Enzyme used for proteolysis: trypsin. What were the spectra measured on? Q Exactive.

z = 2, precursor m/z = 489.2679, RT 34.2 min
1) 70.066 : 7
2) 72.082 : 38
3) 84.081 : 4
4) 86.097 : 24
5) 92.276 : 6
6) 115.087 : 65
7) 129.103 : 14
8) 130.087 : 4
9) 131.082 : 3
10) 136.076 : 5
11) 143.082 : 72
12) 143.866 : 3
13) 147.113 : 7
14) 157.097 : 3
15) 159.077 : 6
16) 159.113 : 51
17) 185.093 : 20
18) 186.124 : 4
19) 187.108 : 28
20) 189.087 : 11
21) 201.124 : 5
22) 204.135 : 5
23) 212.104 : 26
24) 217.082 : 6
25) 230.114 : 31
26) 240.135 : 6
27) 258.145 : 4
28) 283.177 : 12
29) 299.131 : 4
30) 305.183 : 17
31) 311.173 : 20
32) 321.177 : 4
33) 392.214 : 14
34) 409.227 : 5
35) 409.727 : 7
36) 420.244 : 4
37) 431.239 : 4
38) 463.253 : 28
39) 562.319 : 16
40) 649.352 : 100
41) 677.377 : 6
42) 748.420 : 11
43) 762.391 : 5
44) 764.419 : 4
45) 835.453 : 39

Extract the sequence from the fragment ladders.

Neutral mass 976.521 Da (precursor m/z 489.2679, 2+).

y series, C-terminal residue first, counted from water plus a proton (19.018):
y1 147.113: +128.095 = K
y2 204.135: +57.022 = G
y3 305.183: +101.048 = T
y4 392.214: +87.031 = S
y5 463.253: +71.039 = A
y6 562.319: +99.066 = V
y7 649.352: +87.033 = S
y8 748.420: +99.068 = V
y9 835.453: +87.033 = S
Gap from the last y ion to MH+: 142.08 = a mass that would fit A + A

Beginning at a proton (1.007), read the b ions from the N-terminus:
b2 143.082: +142.075 = a mass that would fit A + A
b3 230.114: +87.032 = S

That gives (142.075 Da)SVSVASTGK; these steps do not settle the rest.

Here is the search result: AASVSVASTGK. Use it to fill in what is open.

142.075 = AA (calculated 142.074)
Its calculated mass is 976.519 Da, and the precursor gives 976.521.

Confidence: 99%
Explained peaks: imm V at 72.082; imm K-NH3 at 84.081; a2+ at 115.087; y1-H2O+ at 129.103; y1-NH3+ at 130.087; internal-AS-CO at 131.082; b2+ at 143.082; y1+ at 147.113; internal-AS at 159.077; y2-H2O+ at 186.124; y2-NH3+ at 187.108; internal-ST at 189.087; y2+ at 204.135; b3-H2O+ at 212.104; b3+ at 230.114; internal-ASV-H2O at 240.135; internal-ASV at 258.145; y3+ at 305.183; b4-H2O+ at 311.173; y4+ at 392.214; y9-H2O++ at 409.227; y5+ at 463.253; y6+ at 562.319; y7+ at 649.352; y8+ at 748.420; y9+ at 835.453